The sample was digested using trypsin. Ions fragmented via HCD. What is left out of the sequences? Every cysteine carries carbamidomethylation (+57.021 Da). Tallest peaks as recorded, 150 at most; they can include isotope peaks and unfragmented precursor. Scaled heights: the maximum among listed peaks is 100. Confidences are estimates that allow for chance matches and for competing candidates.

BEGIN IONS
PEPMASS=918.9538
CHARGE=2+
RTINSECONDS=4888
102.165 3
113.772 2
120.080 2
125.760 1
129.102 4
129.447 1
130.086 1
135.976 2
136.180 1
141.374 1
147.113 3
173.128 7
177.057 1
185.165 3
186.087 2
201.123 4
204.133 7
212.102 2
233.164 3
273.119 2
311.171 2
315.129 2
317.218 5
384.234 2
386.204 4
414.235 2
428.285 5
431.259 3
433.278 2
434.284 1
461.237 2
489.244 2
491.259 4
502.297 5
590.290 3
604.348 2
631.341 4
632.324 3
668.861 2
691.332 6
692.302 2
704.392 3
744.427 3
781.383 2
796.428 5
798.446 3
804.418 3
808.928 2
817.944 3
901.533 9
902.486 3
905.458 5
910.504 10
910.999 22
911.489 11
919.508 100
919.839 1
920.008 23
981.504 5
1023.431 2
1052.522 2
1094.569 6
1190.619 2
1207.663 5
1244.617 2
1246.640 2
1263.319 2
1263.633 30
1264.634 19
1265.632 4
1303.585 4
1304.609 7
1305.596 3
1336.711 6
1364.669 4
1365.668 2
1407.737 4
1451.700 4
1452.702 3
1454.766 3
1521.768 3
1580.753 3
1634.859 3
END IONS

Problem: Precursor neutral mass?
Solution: 1835.893 Da, obtained as 2 × (m/z − 1.00728).

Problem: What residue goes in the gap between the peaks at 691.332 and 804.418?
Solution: The gap comes to 113.086. The residue that fits is leucine or isoleucine (L/I), residue mass 113.084.

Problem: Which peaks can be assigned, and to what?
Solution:
489.244,y4
590.290,y5 +T
691.332,y6 +T
804.418,y7 +L
905.458,y8 +T
1052.522,y9 +F
1263.633,y11 +PN
632.324,y11(2+)
1364.669,y12 +T
1451.700,y13 +S
201.123,b2 +SL
386.204,b4 +GQ
781.383,y14-H2O(2+)
173.128,a2
273.119,int GQS
315.129,int GQE
120.080,imm(F)
1264.634,y11 M+1
1265.632,y11 M+2
1365.668,y12 M+1
1452.702,y13 M+1

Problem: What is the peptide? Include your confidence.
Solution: {"SLGQSTPNFTLTTGQER": 0.99}

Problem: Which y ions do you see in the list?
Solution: y4, y5, y6, y7, y8, y9, y11, y12 and y13.

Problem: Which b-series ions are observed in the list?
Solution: b2 and b4.

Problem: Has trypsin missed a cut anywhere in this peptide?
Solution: It has none.

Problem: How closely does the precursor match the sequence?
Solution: The m/z calculates to 918.9580, so the error is -4.5 ppm.